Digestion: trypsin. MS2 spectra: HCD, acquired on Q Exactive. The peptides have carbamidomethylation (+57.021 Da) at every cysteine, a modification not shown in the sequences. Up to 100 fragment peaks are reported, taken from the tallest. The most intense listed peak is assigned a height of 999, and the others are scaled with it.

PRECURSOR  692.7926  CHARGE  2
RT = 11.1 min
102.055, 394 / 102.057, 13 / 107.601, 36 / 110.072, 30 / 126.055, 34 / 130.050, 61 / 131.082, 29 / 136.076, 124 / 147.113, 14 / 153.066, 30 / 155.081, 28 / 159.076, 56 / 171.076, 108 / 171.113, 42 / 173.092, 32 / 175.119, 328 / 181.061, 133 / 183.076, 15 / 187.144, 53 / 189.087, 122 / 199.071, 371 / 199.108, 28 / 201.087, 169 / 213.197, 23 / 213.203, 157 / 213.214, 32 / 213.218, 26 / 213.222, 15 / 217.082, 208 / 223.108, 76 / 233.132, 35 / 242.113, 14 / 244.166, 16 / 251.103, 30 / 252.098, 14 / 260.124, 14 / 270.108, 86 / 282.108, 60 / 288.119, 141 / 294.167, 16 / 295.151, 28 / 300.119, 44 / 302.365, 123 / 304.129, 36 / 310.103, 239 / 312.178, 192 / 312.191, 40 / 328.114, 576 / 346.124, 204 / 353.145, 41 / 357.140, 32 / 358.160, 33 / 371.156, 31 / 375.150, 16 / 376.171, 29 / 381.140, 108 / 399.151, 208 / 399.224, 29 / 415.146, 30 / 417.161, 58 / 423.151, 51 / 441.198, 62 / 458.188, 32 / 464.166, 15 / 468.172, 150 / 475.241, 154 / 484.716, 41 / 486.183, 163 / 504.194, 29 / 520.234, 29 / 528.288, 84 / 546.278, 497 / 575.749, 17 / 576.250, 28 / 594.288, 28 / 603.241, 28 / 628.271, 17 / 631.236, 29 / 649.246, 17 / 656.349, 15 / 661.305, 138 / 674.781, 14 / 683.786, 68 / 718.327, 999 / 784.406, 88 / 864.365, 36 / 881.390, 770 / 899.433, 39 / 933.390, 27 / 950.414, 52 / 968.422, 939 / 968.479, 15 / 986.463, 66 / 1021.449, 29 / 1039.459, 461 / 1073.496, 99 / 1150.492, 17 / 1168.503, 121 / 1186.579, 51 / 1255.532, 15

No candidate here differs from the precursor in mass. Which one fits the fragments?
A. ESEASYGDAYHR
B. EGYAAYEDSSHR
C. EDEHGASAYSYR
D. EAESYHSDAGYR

A fits best. Number of matched b and y ions: 19 for A, 4 for B, 4 for C and 7 for D.

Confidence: high
Peak labels:
ion	m/z
a1	102.055
Imm-H	110.072
int AS-CO	131.082
Imm-Y	136.076
int AS	159.076
int EA-CO	173.092
y1	175.119
int EA-H2O	183.076
a2	189.087
b2-H2O	199.071
int EA	201.087
b2	217.082
int SY-CO	223.108
int SY	251.103
int SEA-H2O	270.108
int SEA	288.119
y2-H2O	294.167
y2-NH3	295.151
y2	312.178
b3-H2O	328.114
b3	346.124
int SEAS	375.150
b4-H2O	399.151
b4	417.161
int SYGD	423.151
y7 2+	441.198
y3	475.241
y8 2+	484.716
b5-H2O	486.183
b5	504.194
y9 2+	520.234
y4	546.278
y10-H2O 2+	575.749
y11 2+	628.271
b6-H2O	649.246
y5	661.305
p-H2O 2+	683.786
y6	718.327
y7-NH3	864.365
y7	881.390
y8-H2O	950.414
y8	968.422
y9-H2O	1021.449
y9	1039.459
y10-H2O	1150.492
y10	1168.503
y11	1255.532